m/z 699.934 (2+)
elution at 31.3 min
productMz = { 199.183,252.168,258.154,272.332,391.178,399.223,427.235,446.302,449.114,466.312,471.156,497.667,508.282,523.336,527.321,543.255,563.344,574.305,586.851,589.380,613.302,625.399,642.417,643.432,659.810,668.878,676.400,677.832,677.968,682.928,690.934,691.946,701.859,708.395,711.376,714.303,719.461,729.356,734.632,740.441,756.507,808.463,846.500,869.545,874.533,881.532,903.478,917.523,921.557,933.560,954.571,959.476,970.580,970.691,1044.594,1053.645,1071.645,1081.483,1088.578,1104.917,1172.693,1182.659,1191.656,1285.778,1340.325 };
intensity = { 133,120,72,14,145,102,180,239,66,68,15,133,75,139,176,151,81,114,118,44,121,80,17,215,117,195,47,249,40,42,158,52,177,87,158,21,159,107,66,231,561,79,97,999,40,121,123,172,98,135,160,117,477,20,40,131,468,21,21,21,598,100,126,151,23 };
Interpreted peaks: y8 (869.545), y11 (1172.693), y9 (970.580), y10 (1071.645), y4 (446.302), y10-H2O++ (527.321), precursor-H2O++ (690.934), y12 (1285.778), a2 (199.183), y10-H2O (1053.645), y11++ (586.851), b6-H2O (625.399), y6 (642.417)
Peptide: ILTTTLNPVVLSK
Confidence: 0.99
Chemical formula: C64H115N15O19
Calculated mass: 1397.8494 Da
Share of listed intensity explained: 40%
Bond coverage: 7 of 12
Precursor neutral mass: 1397.853 Da
Order taken from the database: L6-N7, P8-V9, V10-K13

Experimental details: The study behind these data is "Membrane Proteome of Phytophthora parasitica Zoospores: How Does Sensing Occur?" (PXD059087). Sample: Phytophthora nicotianae. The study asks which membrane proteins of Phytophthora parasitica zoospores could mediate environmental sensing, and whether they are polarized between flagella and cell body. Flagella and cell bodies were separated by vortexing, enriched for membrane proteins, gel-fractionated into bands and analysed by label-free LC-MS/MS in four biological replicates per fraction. Recorded for this sample: material: zoospore flagella membrane fraction; time: zoospore stage; medium: V8 liquid medium, then 2% water agar for 7 days, zoospores released in water; extract: membrane-enriched (Mem-PER), SDS-PAGE gel band in-gel tryptic digest. The digesting enzyme was trypsin. What were the spectra measured on? timsTOF Pro.